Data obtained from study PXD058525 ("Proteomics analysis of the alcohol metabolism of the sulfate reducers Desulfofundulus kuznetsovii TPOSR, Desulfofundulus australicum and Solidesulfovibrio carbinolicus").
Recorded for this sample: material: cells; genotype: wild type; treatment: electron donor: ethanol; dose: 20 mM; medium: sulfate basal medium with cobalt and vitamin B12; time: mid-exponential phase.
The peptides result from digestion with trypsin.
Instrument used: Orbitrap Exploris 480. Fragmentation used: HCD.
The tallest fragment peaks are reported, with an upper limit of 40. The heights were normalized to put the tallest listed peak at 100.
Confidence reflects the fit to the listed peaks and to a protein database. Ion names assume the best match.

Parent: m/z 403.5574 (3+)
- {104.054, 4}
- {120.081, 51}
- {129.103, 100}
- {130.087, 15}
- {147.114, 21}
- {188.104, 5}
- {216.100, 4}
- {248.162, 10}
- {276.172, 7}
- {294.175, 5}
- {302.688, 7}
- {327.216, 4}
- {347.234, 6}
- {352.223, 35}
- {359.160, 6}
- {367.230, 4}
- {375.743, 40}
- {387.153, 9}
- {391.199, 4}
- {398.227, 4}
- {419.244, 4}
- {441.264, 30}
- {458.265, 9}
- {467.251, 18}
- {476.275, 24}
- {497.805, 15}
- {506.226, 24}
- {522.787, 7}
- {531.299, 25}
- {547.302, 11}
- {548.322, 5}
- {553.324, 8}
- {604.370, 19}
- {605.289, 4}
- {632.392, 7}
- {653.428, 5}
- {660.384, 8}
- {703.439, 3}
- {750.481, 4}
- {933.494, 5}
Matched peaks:
120.08 → immonium F
129.10 → y1-H2O
130.09 → y1-NH3
147.11 → y1
248.16 → y2
276.17 → b2
294.18 → y5-NH3²⁺
302.69 → y5²⁺
347.23 → y3
352.22 → y6²⁺
359.16 → KDD internal
391.20 → b3
458.27 → y4-H2O
467.25 → y8²⁺
476.28 → y4
506.23 → b4
522.79 → y9-NH3²⁺
531.30 → y9²⁺
604.37 → y5
703.44 → y6
933.49 → y8
Putative IDs: {"FKDDVKEVTK": "secure, 99%"}
Elemental formula: C54H89N13O18 | Calculated monoisotopic mass: 1207.6449 Da | Mass error: +4.6 ppm | Share of listed intensity explained: 70% | Bond coverage: 9 of 9 | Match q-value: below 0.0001 | Protein: Translation initiation factor IF-2 (infB, A0A4P6HNW6) | Location: 927-936 | Residues whose order the peaks leave open: none